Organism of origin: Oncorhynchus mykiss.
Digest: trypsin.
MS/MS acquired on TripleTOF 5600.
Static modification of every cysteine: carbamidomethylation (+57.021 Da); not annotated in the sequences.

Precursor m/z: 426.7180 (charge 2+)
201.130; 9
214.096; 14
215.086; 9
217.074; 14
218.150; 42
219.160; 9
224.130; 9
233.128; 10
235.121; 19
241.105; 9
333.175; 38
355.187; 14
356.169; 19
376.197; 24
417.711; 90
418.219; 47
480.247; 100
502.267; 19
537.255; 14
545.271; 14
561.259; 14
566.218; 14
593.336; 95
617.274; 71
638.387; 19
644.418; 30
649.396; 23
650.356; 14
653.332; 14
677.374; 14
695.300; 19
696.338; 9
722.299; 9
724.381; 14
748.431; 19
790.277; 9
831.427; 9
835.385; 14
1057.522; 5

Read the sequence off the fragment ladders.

Charge 2+ and m/z 426.7180 put the neutral mass of the precursor at 851.421 Da.

y ladder (C-terminus first), start = water + proton (19.018):
y2 218.150: +199.132 = a gap that fits A + K (order open)
y3 333.175: +115.025 = D
y4 480.247: +147.072 = F
y5 593.336: +113.089 = L/I
y6 724.381: +131.045 = M
From the last y ion to the whole peptide (MH+): 128.05 = Q

The steps fix QMLFD<199.132>, where a mass stands for residues that they leave open. Leu and Ile weigh the same, so both are written L.

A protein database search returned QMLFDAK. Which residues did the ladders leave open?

The gap of 199.132 is AK, calculated 199.132.
Its calculated mass is 851.421 Da, and the precursor gives 851.421.

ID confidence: 99%
Interpreted peaks:
218.150  y2+
333.175  y3+
355.187  b3-H2O+
356.169  b3-NH3+
417.711  p-H2O++
480.247  y4+
593.336  y5+
617.274  b5-H2O+
724.381  y6+